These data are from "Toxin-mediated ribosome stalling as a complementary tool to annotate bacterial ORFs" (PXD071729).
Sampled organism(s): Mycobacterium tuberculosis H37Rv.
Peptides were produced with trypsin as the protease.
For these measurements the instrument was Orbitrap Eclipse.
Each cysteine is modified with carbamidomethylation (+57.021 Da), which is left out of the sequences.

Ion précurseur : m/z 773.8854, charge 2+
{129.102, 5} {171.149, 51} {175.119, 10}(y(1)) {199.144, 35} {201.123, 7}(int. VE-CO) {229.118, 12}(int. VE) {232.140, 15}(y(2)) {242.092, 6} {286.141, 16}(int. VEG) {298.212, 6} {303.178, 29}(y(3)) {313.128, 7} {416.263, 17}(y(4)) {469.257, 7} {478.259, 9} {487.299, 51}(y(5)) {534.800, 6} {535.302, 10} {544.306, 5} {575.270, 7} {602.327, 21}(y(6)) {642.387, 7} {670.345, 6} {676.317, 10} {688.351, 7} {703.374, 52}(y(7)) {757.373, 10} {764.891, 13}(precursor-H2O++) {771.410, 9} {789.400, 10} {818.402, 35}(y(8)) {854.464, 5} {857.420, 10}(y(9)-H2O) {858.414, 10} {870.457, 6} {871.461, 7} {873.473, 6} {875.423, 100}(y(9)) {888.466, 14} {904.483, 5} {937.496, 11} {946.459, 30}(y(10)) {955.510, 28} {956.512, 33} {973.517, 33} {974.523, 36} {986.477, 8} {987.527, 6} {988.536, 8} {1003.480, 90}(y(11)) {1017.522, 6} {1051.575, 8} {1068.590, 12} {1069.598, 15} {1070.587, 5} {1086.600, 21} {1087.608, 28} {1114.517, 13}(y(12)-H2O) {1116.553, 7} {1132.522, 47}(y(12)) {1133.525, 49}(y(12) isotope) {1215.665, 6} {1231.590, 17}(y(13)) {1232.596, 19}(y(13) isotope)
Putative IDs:
- TTIVEGAGDTDAIAGR (0.99)
Mass error: -4.7 ppm
Matched intensity: 55%
Bond coverage: 13 of 15
Measured neutral mass: 1545.756 Da
Peptide ends: one end was not made by the enzyme
Residues whose order the peaks leave open: T1-I3